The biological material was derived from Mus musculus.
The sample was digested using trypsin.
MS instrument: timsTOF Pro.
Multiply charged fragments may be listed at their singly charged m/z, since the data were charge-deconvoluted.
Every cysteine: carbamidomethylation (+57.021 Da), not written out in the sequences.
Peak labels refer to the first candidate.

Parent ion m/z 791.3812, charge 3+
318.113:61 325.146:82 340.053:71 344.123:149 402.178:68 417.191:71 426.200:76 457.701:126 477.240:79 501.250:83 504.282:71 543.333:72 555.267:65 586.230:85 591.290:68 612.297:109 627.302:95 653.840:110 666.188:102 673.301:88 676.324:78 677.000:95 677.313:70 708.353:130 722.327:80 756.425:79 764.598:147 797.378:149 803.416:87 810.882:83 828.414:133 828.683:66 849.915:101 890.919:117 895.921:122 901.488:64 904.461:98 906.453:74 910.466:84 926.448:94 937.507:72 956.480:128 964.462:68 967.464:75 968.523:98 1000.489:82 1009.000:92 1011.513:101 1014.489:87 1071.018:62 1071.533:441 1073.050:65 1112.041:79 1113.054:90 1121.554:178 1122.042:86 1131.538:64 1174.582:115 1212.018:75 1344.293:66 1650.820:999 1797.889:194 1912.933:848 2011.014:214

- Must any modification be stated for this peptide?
  No.

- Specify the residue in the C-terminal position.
  R = arginine.

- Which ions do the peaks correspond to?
  b3-H2O+ at 344.123, internal-HYT at 402.178, y4+ at 555.267, b6+ at 722.327, y6+ at 797.378, y14-NH3++ at 890.919, y7+ at 910.466, y15++ at 956.480, b16-H2O++ at 964.462, y8+ at 1011.513, y18-H2O++ at 1112.041, y9+ at 1174.582, y13+ at 1650.820, y14+ at 1797.889, y16+ at 2011.014

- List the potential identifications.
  {"MTEVNFPLEHYTLELQDHR": "99%"}

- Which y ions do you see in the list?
  y4, y6, y7, y8, y9, y13, y14, y15 and y16.

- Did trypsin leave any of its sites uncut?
  Missed cleavages: none.

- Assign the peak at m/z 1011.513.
  m/z 1011.513 corresponds to y8+, i.e. the last 8 residues (TLELQDHR), charge 1+.

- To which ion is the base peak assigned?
  The peak at m/z 1650.820 is the ion y13+, which here means the last 13 residues (PLEHYTLELQDHR), charge 1+.